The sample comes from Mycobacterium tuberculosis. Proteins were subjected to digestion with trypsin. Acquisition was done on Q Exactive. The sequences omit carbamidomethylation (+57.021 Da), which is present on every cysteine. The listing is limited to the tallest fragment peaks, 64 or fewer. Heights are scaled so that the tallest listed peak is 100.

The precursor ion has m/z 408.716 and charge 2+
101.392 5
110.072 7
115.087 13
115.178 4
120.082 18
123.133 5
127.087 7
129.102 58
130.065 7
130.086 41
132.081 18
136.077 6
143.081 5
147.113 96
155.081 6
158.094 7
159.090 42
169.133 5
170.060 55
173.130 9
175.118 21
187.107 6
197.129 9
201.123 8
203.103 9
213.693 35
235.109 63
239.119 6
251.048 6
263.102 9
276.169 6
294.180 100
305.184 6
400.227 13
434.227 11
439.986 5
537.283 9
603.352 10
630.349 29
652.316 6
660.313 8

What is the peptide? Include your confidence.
{"WPVEGTK": "high"}

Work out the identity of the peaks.
y1 147.113; y1-H2O 129.102; immonium W 159.090; y1-NH3 130.086; y6 630.349; y4 434.227; y3 305.184; b6-H2O 652.316

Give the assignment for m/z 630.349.
What appears at m/z 630.349 is y6, namely the last 6 residues (PVEGTK), charge 1+.

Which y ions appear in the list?
y1, y3, y4 and y6.

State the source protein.
Cytochrome bc1 complex Rieske iron-sulfur subunit (qcrA, P9WH23), residues 81 to 87.